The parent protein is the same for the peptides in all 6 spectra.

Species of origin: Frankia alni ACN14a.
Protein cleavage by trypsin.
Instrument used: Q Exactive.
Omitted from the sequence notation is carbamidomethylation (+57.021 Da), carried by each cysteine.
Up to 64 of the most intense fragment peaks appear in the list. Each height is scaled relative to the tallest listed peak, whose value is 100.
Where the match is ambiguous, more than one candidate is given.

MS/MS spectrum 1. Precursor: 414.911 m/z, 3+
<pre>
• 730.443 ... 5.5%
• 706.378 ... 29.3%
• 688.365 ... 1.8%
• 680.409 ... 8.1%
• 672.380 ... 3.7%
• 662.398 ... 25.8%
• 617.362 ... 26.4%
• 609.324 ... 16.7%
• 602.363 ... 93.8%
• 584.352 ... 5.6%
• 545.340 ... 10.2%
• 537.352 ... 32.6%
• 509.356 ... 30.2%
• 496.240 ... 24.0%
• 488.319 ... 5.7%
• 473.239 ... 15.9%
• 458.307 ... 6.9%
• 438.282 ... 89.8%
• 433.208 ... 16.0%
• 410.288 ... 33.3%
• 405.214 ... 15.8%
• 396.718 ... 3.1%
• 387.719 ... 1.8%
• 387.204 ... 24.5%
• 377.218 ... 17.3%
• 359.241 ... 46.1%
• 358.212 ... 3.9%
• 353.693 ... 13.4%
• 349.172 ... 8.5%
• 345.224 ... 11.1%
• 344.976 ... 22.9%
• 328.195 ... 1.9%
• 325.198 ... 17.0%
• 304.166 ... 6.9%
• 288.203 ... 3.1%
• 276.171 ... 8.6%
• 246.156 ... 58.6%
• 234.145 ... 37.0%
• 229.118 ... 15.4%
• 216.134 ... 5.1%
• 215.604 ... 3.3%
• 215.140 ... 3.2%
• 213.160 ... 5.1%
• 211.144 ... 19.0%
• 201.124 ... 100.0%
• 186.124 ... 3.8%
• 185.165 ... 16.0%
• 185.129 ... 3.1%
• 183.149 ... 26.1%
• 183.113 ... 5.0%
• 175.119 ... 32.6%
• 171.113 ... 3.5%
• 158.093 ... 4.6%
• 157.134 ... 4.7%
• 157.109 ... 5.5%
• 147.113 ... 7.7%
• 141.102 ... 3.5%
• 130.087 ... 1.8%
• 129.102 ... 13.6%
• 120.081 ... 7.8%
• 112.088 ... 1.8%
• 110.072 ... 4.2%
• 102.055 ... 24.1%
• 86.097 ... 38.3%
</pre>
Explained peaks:
| m/z | ion |
|---|---|
| 147.113 | y1+ +K |
| 234.145 | y2+ +S |
| 349.172 | y3+ +D |
| 496.240 | y4+ +F |
| 609.324 | y5+ +L |
| 706.378 | y6+ +P |
| 353.693 | y6++ |
| 325.198 | b3+ +RPA |
| 438.282 | b4+ +L |
| 537.352 | b5+ +V |
| 129.102 | y1-H2O+ |
| 130.087 | y1-NH3+ |
| 216.134 | y2-H2O+ |
| 688.365 | y6-H2O+ |
| 410.288 | a4+ |
| 509.356 | a5+ |
| 358.212 | int. PLF |
| 473.239 | int. PLFD |
| 86.097 | Imm-L/I |
| 112.088 | Imm-R-NH3 |
| 120.081 | Imm-F |
Suggested sequence: RPALVPLFDSK
Estimated probability: 99%
Another precursor seems to contribute: DLGSLGIR, charge 2, m/z 415.74; its peaks: y1+ 175.119, b2+ 229.118, y2+ 288.203, y3+ 345.224, y4+ 458.307, y5+ 545.340, y6+ 602.363

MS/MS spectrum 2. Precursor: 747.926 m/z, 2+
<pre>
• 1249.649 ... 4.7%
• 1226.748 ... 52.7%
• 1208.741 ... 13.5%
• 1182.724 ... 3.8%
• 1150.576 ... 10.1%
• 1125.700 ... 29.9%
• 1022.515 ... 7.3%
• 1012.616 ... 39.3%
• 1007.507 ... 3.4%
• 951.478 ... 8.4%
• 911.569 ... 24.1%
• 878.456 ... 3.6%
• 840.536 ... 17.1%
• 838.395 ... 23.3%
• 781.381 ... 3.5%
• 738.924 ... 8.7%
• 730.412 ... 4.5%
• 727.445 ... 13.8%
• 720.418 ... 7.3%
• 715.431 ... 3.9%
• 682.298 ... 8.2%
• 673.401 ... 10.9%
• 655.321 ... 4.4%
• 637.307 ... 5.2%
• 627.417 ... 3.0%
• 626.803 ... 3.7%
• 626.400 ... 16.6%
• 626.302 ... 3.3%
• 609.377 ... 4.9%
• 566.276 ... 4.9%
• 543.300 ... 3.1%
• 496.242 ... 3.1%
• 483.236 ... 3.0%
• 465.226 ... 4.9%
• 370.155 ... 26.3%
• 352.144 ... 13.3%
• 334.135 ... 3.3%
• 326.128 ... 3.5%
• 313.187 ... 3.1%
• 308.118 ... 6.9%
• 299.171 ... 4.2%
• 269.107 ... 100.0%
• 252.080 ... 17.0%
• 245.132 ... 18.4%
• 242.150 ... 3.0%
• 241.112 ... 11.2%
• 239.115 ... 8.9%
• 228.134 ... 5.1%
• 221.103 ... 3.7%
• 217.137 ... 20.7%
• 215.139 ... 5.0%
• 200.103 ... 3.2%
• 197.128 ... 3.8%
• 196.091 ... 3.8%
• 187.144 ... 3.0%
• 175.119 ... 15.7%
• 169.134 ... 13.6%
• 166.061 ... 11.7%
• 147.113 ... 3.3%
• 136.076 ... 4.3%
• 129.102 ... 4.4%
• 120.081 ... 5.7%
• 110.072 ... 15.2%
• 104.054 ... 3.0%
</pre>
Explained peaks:
| m/z | ion |
|---|---|
| 175.119 | y1+ +R |
| 626.400 | y5+ |
| 727.445 | y6+ +T |
| 840.536 | y7+ +L |
| 911.569 | y8+ +A |
| 1012.616 | y9+ +T |
| 1125.700 | y10+ +L |
| 1226.748 | y11+ +T |
| 269.107 | b2+ +MH |
| 370.155 | b3+ +T |
| 483.236 | b4+ +L |
| 655.321 | b6+ +TA |
| 609.377 | y5-NH3+ |
| 1208.741 | y11-H2O+ |
| 673.401 | y12-H2O++ |
| 352.144 | b3-H2O+ |
| 465.226 | b4-H2O+ |
| 566.276 | b5-H2O+ |
| 241.112 | a2+ |
| 738.924 | prec-H2O++ |
| 187.144 | int. TL-CO |
| 197.128 | int. TL-H2O |
| 215.139 | int. TL |
| 221.103 | int. HT-H2O |
| 239.115 | int. HT |
| 242.150 | int. LQ |
| 104.054 | Imm-M |
| 110.072 | Imm-H |
Suggested sequence: MHTLTALTPLLQR
Estimated probability: 99%

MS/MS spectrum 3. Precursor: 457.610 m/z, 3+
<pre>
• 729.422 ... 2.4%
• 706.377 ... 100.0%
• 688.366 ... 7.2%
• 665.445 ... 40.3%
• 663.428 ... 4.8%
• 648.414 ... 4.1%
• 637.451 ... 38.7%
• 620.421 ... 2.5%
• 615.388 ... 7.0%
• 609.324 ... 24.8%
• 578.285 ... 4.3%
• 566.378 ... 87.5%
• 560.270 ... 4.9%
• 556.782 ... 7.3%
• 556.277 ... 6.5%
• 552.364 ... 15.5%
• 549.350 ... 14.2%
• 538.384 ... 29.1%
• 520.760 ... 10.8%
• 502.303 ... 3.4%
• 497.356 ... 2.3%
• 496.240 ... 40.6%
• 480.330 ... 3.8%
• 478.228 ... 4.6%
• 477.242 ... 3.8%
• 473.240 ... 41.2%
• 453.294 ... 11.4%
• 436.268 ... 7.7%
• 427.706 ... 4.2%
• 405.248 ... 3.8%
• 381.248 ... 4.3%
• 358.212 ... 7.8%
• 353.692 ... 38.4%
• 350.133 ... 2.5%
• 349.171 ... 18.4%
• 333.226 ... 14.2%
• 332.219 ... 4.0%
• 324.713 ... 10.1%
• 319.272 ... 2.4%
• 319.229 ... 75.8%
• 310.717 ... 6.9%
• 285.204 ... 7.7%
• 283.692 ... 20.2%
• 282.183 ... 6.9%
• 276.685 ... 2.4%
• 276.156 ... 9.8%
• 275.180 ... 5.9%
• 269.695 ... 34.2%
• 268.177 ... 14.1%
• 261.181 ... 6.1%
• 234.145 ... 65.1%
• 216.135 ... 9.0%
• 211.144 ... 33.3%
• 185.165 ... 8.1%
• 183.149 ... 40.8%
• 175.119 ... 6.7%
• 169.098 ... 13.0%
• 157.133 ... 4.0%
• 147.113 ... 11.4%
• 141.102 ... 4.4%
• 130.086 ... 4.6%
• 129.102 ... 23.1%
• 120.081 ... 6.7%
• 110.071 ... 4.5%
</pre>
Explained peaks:
| m/z | ion |
|---|---|
| 147.113 | y1+ +K |
| 234.145 | y2+ +S |
| 349.171 | y3+ +D |
| 496.240 | y4+ +F |
| 609.324 | y5+ +L |
| 706.377 | y6+ +P |
| 353.692 | y6++ |
| 285.204 | b2+ +KR |
| 453.294 | b4+ +PA |
| 566.378 | b5+ +L |
| 283.692 | b5++ |
| 665.445 | b6+ +V |
| 333.226 | b6++ |
| 129.102 | y1-H2O+ |
| 130.086 | y1-NH3+ |
| 216.135 | y2-H2O+ |
| 478.228 | y4-H2O+ |
| 688.366 | y6-H2O+ |
| 268.177 | b2-NH3+ |
| 436.268 | b4-NH3+ |
| 549.350 | b5-NH3+ |
| 275.180 | b5-NH3++ |
| 648.414 | b6-NH3+ |
| 324.713 | b6-NH3++ |
| 538.384 | a5+ |
| 637.451 | a6+ |
| 141.102 | int. PA-CO |
| 169.098 | int. PA |
| 183.149 | int. PL-CO |
| 211.144 | int. PL |
| 282.183 | int. PAL |
| 350.133 | int. FDS |
| 358.212 | int. PLF |
| 381.248 | int. PALV |
| 473.240 | int. PLFD |
| 560.270 | int. PLFDS |
| 120.081 | Imm-F |
Suggested sequence: KRPALVPLFDSK
Estimated probability: 99%

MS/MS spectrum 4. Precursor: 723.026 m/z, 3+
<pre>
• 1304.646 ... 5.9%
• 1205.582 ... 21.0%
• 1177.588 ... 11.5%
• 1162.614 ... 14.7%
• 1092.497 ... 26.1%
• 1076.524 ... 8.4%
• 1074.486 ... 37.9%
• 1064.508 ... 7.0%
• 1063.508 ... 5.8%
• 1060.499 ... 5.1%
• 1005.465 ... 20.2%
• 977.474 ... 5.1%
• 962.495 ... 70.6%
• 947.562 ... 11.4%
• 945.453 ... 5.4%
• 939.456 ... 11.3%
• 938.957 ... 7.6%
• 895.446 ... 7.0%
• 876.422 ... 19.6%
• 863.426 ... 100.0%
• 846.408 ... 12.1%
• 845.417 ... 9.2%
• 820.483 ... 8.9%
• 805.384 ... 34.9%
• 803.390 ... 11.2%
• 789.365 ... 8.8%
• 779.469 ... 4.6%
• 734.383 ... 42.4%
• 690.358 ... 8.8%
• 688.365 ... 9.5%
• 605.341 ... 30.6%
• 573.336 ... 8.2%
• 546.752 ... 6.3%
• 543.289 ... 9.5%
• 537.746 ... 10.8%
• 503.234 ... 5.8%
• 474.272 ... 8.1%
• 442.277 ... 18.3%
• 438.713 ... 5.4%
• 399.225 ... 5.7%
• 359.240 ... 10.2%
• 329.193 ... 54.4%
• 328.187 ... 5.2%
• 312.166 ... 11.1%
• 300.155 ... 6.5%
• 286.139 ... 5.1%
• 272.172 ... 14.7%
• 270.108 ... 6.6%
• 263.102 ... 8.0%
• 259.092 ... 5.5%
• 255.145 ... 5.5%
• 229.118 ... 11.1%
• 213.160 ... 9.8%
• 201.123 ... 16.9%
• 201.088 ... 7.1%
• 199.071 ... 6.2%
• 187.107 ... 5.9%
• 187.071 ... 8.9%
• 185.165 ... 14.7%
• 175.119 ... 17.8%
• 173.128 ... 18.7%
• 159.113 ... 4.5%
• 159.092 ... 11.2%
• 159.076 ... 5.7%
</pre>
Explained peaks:
| m/z | ion |
|---|---|
| 175.119 | y1+ +R |
| 272.172 | y2+ +P |
| 329.193 | y3+ +G |
| 442.277 | y4+ +L |
| 605.341 | y5+ +Y |
| 734.383 | y6+ +E |
| 863.426 | y7+ +E |
| 962.495 | y8+ +V |
| 1162.614 | y10+ +SL |
| 159.076 | b2+ +GT |
| 543.289 | b5+ +REV |
| 690.358 | b6+ +F |
| 805.384 | b7+ +D |
| 876.422 | b8+ +A |
| 438.713 | b8++ |
| 1005.465 | b9+ +E |
| 503.234 | b9++ |
| 1092.497 | b10+ +S |
| 546.752 | b10++ |
| 1205.582 | b11+ +L |
| 1304.646 | b12+ +V |
| 255.145 | y2-NH3+ |
| 312.166 | y3-NH3+ |
| 845.417 | y7-H2O+ |
| 1074.486 | b10-H2O+ |
| 537.746 | b10-H2O++ |
| 939.456 | b17-H2O++ |
| 977.474 | a9+ |
| 1064.508 | a10+ |
| 1177.588 | a11+ |
| 173.128 | int. SL-CO |
| 185.165 | int. LV-CO |
| 187.071 | int. DA |
| 201.088 | int. AE |
| 201.123 | int. SL |
| 213.160 | int. LV |
| 229.118 | int. EV |
| 259.092 | int. EE |
| 263.102 | int. FD |
Suggested sequence: GTREVFDAESLVEEYLGPR
Estimated probability: 99%

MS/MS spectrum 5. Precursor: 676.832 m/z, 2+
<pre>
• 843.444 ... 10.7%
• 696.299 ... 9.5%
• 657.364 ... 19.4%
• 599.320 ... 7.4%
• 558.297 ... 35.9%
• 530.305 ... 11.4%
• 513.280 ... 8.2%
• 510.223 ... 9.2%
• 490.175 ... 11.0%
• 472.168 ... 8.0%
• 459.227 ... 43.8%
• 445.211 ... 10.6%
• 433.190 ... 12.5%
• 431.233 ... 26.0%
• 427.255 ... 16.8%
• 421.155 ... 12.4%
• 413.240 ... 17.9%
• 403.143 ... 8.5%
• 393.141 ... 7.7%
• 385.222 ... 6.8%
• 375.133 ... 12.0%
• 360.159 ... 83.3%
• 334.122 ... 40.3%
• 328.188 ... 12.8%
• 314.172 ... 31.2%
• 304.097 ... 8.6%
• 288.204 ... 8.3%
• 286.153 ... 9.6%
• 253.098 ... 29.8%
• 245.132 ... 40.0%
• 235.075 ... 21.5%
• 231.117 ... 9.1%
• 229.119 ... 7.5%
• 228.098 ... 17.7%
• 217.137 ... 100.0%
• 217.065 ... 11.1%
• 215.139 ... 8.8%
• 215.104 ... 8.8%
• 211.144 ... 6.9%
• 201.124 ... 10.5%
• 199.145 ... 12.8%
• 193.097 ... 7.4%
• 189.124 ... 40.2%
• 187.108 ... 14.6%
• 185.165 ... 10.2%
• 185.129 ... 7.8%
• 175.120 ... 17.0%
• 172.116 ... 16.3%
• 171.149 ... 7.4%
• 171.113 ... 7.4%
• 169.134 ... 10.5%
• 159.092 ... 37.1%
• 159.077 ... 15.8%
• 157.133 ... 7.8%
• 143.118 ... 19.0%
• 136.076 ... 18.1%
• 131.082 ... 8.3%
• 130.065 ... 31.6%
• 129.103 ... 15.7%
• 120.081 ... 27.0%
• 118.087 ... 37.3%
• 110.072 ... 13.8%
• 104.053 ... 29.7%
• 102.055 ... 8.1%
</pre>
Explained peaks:
| m/z | ion |
|---|---|
| 118.087 | y1+ +V |
| 189.124 | y2+ +A |
| 510.223 | y5+ +M[+15.9949]SS |
| 696.299 | y6+ +W |
| 245.132 | b2+ +ML |
| 360.159 | b3+ +D |
| 459.227 | b4+ +V |
| 558.297 | b5+ +V |
| 657.364 | b6+ +V |
| 843.444 | b7+ +W |
| 171.113 | y2-H2O+ |
| 217.137 | a2+ |
| 431.233 | a4+ |
| 530.305 | a5+ |
| 131.082 | int. SA-CO |
| 159.077 | int. SA |
| 171.149 | int. VV-CO |
| 187.108 | int. DV-CO |
| 199.145 | int. VV |
| 201.124 | int. LD-CO |
| 215.104 | int. DV |
| 217.065 | int. M[+15.9949]S-H2O |
| 229.119 | int. LD |
| 235.075 | int. M[+15.9949]S |
| 286.153 | int. VW |
| 314.172 | int. DVV |
| 328.188 | int. LDV |
| 334.122 | int. WM[+15.9949] |
| 385.222 | int. VVW |
| 393.141 | int. M[+15.9949]SSA |
| 403.143 | int. WM[+15.9949]S-H2O |
| 413.240 | int. DVVV |
| 421.155 | int. WM[+15.9949]S |
| 427.255 | int. LDVV |
| 433.190 | int. VWM[+15.9949] |
| 104.053 | Imm-M |
| 159.092 | Imm-W |
Suggested sequence: MLDVVVWM[+15.9949]SSAV
Estimated probability: 99%

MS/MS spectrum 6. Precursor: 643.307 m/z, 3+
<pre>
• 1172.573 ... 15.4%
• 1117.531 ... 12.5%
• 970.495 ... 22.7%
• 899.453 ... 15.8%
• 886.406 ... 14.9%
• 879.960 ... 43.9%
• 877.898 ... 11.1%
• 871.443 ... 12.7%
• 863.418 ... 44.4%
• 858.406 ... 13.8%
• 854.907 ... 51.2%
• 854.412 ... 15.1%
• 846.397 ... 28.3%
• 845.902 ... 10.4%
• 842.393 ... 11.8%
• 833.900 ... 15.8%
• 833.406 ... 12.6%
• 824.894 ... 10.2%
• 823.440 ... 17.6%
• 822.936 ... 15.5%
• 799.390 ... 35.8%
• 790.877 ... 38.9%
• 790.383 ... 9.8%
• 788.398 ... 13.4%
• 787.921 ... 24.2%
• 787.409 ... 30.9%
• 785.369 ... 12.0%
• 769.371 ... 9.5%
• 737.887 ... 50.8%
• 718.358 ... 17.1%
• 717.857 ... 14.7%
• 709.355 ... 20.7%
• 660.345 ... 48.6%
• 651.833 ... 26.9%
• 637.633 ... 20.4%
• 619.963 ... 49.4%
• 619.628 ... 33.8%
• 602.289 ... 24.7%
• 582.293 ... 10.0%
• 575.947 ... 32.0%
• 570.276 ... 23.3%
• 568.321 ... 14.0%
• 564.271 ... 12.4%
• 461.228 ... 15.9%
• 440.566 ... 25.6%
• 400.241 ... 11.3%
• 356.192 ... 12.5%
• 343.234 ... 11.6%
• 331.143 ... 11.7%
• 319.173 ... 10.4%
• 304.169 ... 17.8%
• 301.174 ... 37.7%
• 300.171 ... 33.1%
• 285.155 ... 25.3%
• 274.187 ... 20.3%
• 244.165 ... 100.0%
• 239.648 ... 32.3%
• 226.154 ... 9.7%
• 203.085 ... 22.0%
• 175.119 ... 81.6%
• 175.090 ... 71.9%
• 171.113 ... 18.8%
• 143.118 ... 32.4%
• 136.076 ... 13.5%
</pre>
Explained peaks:
| m/z | ion |
|---|---|
| 175.119 | y1+ +R |
| 239.648 | y3++ +FR |
| 304.169 | y4++ +E |
| 461.228 | y7++ +NAE |
| 660.345 | y10++ +LRE |
| 717.857 | y11++ +D |
| 799.390 | y12++ +Y |
| 863.418 | y13++ +Q |
| 575.947 | y13+++ |
| 619.628 | y14+++ +M |
| 203.085 | b2+ +AM |
| 331.143 | b3+ +Q |
| 718.358 | y5-H2O+ |
| 790.383 | y6-NH3+ |
| 651.833 | y10-NH3++ |
| 790.877 | y12-NH3++ |
| 854.412 | y13-H2O++ |
| 854.907 | y13-NH3++ |
| 175.090 | a2+ |
| 637.633 | prec-NH3+++ |
| 136.076 | Imm-Y |
| 619.963 | y14+++ iso1 |
Suggested sequence: AMQYDLRENAEEFRR
Estimated probability: 99%

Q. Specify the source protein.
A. Uncharacterized protein (FRAAL2211, Q0RNM6).

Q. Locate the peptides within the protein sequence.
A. GTREVFDAESLVEEYLGPR (6-24), MHTLTALTPLLQR (67-79), KRPALVPLFDSK (130-141), RPALVPLFDSK (131-141), AMQYDLRENAEEFRR (172-186), MLDVVVWMSSAV (203-214).

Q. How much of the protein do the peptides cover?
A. Coverage 33% (71/214 residues).